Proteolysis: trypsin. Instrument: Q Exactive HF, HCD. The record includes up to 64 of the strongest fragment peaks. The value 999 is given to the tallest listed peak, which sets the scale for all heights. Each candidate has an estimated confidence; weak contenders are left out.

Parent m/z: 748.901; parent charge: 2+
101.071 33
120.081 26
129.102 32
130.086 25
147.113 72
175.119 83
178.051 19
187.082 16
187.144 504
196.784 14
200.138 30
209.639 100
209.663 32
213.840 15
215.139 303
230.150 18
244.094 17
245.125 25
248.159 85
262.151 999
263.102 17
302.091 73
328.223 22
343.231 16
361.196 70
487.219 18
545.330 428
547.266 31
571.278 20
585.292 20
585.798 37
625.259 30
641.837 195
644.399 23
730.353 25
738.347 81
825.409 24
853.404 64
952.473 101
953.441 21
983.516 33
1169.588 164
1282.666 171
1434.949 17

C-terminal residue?
Residue: lysine (K).

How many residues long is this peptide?
It contains 14 residues.

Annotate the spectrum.
147.113 is y1 +K, 248.159 is y2 +T, 545.330 is y5 +PSL, 644.399 is y6 +V, 983.516 is y9 +DSH, 1169.588 is y11 +GE, 585.292 is y11++, 1282.666 is y12 +L, 641.837 is y12++, 215.139 is b2 +TI, 328.223 is b3 +L, 853.404 is b8, 952.473 is b9 +V, 129.102 is y1-H2O, 130.086 is y1-NH3, 230.150 is y2-H2O, 343.231 is y3-H2O, 187.144 is a2, 825.409 is a8

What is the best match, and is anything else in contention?
TILGEDSHVPSLTK (99%)

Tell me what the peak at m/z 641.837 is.
m/z 641.837 is y12++: the last 12 residues (LGEDSHVPSLTK), charge 2+.

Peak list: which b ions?
b2, b3, b8 and b9.